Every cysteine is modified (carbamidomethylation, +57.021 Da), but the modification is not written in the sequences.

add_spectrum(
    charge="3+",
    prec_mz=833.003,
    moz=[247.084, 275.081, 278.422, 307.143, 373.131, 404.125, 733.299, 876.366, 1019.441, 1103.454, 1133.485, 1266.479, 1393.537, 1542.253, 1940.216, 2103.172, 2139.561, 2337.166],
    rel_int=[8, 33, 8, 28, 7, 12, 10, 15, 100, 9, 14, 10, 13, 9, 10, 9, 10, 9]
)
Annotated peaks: 307.143 -> y2 +CK | 1019.441 -> y9 | 1133.485 -> y10 +N | 876.366 -> y15 2+ | 275.081 -> b2 +NC | 404.125 -> b3 +E | 1103.454 -> y19-NH3 2+ | 247.084 -> a2
Suggested sequence: NCEQDVNECSKNPCQNGGVCK (probable, 90%)
Chemical formula: C94H153N33O39S4 | Backbone bonds with an ion: 6 of 20 | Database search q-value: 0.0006 | Measured neutral mass: 2495.987 Da

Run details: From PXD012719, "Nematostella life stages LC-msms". Sample origin: Nematostella vectensis. Digestion of the proteins employed trypsin. Instrument = Q Exactive. Note that fragments of known charge are reported as if singly charged.